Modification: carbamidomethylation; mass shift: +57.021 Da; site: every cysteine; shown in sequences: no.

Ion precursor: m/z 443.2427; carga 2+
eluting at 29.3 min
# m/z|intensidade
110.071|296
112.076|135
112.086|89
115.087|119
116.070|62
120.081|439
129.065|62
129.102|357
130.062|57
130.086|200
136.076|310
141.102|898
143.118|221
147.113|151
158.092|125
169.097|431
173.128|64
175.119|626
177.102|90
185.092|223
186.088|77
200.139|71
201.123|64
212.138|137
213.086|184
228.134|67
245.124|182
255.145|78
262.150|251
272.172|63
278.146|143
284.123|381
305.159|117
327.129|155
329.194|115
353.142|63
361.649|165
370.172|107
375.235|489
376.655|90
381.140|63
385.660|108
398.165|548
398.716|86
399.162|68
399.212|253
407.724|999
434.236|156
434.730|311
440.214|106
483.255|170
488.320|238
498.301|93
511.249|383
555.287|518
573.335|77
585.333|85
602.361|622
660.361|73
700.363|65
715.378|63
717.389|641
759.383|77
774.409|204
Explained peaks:
175.119	y1
262.150	y2
375.235	y3
488.320	y4
407.724	y7++
186.088	b2
398.165	b4
511.249	b5
245.124	y2-NH3
585.333	y5-H2O
398.716	y7-H2O++
399.212	y7-NH3++
381.140	b4-NH3
158.092	a2
255.145	a3
370.172	a4
483.255	a5
434.236	precursor-H2O++
434.730	precursor-NH3++
327.129	NPD internal
440.214	NPDL internal
112.086	imm(R-NH3)
Call: ANPDLISR (99%)
Mods: none | Theoretical neutral mass: 884.4716 Da | Precursor mass error: -0.8 ppm | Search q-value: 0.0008 | Source protein: Uncharacterized protein (GEV33_008087, A0A8J6LAF7) | Residues: 152-159 | Measured neutral mass: 884.471 Da | Order taken from the database: P3-D4

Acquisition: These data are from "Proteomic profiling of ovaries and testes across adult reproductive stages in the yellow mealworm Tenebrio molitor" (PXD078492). Species: Tenebrio molitor. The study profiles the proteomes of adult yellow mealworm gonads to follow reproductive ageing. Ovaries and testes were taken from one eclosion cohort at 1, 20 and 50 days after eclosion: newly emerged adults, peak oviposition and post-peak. Experimental condition: material: ovary; time: 1 days post-eclosion. The digesting enzyme was trypsin. Peptides were fragmented with HCD and the spectra were recorded on Q Exactive HF.